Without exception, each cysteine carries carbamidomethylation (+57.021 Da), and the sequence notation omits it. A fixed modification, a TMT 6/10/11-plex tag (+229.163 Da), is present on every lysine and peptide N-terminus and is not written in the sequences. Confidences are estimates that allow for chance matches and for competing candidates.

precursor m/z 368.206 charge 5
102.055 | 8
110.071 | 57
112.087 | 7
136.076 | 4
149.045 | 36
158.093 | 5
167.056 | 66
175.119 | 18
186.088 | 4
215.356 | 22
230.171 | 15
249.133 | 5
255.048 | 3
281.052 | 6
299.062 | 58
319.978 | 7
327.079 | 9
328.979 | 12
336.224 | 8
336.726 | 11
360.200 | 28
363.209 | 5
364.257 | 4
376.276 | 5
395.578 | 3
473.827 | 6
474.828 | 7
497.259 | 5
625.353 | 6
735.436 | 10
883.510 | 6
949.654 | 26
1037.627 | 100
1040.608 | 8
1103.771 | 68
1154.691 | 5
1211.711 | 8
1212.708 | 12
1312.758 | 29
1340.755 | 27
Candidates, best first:
#1 KRPCGPGEHGQR 90%
Formula: C71[13C]8H131N25[15N]2O21S; Calculated mass: 1835.9943 Da; Bonds covered: 5 of 11; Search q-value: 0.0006; Stretches of unproven order: K1-P6, G10-Q11
Assigned peaks: 102.055 [immonium E], 110.071 [immonium H], 112.087 [immonium R-NH3], 158.093 [y1-NH3+], 175.119 [y1+], 230.171 [whole tag], 249.133 [y4++], 360.200 [y3+], 497.259 [y4+], 1040.608 [b5-NH3+], 1154.691 [b6+], 1211.711 [b7+], 1212.708 [b7+ 13C], 1312.758 [a8+], 1340.755 [b8+]

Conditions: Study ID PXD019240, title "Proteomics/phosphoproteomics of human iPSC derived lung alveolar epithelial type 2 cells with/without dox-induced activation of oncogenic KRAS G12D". The sample originates from Homo sapiens. The sample: strain: iPSC line with NKX2-1 GFP and SFTPC tdTomato reporters; material: iPSC-derived alveolar epithelial type 2 cells; genotype: doxycycline-inducible KRAS G12D in AAVS1; extract: whole proteome; tmt mix: doxycycline vs vehicle. Proteins were subjected to digestion with trypsin. Instrument: Q Exactive HF-X. Processing: isotope clusters collapsed and converted to charge 1; other peaks left as measured.